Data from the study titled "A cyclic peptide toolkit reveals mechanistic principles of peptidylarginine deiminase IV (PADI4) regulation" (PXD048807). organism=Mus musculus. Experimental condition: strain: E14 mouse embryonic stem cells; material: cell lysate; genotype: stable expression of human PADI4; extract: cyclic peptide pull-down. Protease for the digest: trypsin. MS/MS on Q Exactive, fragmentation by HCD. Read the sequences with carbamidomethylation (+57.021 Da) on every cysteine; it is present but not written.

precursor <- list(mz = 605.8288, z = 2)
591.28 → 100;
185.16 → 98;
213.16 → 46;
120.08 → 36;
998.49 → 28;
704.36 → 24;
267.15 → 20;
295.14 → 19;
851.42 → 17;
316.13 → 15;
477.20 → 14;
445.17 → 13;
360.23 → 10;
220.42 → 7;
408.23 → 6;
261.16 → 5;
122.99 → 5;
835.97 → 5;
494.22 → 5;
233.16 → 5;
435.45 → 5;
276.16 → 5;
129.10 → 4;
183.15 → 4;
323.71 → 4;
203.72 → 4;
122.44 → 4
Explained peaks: 120.08: imm(F) | 129.10: y1-H2O | 185.16: a2 | 213.16: b2 | 233.16: internal IF-CO | 261.16: internal IF | 267.15: internal FF-CO | 276.16: y2 | 295.14: internal FF | 316.13: internal PW(diox) | 360.23: b3 | 408.23: internal IFF | 445.17: internal PW(diox)E | 477.20: y3-NH3 | 494.22: y3 | 591.28: y4 | 704.36: y5 | 851.42: y6 | 998.49: y7
Top hit: VIFFLPW(diox)EK
How sure: very likely, 90%
Next best: none close
Modifications: dioxidation on W7
Chemical formula: C62H87N11O14
Precursor error: -0.3 ppm
Intensity explained: 92%
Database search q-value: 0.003
Protein: Glycerol-3-phosphate dehydrogenase, mitochondrial (Gpd2, Q64521)
Species: Mus musculus
Neutral mass: 1209.643 Da
Order not fixed by the main ion series: V1-I2, E8-K9